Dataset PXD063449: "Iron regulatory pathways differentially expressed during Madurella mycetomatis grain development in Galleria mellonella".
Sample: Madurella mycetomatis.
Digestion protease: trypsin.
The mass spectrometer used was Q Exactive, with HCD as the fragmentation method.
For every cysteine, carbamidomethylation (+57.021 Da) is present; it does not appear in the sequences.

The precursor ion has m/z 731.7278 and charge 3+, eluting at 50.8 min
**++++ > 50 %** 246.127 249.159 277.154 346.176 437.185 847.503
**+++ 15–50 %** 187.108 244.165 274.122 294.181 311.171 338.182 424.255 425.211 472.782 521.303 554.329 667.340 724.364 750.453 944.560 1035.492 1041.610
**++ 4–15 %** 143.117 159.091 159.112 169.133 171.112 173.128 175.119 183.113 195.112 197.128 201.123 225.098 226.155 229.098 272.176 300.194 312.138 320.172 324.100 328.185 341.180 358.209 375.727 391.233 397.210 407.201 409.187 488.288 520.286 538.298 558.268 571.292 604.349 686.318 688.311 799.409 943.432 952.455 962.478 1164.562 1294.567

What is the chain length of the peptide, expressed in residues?
Its length is 21 residues.

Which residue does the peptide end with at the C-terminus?
Lysine (K).

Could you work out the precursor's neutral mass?
Evaluating 3 × (m/z − 1.00728) gives 2192.162 Da.

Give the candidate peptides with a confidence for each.
1. SLHSLEGPMTVPPPPVPVNPK - 0.99

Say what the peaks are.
{"y2": 244.165, "y3": 358.209, "y5": 554.329, "y7": 750.453, "y7++": 375.727, "y8": 847.503, "y8++": 424.255, "y9": 944.560, "y9++": 472.782, "y10": 1041.610, "y10++": 521.303, "b2": 201.123, "b3": 338.182, "b4": 425.211, "b5": 538.298, "b6": 667.340, "b7": 724.364, "b9": 952.455, "y2-H2O": 226.155, "y3-NH3": 341.180, "b2-H2O": 183.113, "b3-H2O": 320.172, "b4-H2O": 407.201, "b5-H2O": 520.286, "b10-H2O": 1035.492, "a2": 173.128, "internal-VPP": 294.181, "internal-PVN": 311.171, "internal-VPPP": 391.233, "internal-LEGP": 397.210, "internal-PPPPV": 488.288, "internal-PPVPVN": 604.349}

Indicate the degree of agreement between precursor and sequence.
Theory gives m/z 731.7294; the error is then -2.2 ppm.

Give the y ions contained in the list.
y2, y3, y5, y7, y8, y9 and y10.

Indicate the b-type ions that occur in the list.
b2, b3, b4, b5, b6, b7 and b9.

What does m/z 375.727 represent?
The ion y7++ accounts for m/z 375.727: the last 7 residues (PVPVNPK), charge 2+.